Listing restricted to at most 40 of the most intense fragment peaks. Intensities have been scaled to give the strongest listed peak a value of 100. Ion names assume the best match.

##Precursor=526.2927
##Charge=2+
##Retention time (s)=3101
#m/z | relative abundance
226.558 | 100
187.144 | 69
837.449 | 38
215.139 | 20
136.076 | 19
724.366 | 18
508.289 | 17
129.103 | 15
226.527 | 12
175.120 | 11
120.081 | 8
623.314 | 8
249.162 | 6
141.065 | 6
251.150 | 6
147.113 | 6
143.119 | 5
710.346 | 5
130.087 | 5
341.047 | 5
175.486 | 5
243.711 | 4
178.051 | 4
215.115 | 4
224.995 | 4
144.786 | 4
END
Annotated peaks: 175.12 (y(1)); 508.29 (y(4)); 623.31 (y(5)); 724.37 (y(6)); 837.45 (y(7)); 215.14 (b(2)); 187.14 (a(2)); 136.08 (imm Y)
Putative IDs: {"TILTDGYIR": 0.99}
Molecular formula: C47H78N12O15
Monoisotopic mass: 1050.5710 Da
Share of listed intensity explained: 50%
Bond coverage: 5 of 8
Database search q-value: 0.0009
Protein match: RNA polymerase II-associated protein (FOMPIDRAFT_1057960, S8EHX0)
Observed mass: 1050.571 Da
Stretches of unproven order: T1-I2, G6-I8

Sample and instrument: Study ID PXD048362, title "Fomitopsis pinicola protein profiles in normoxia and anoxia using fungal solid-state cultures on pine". The sample under study is from Fomitopsis pinicola. Protease: trypsin. The experiment used Orbitrap Exploris 480 as its mass spectrometer.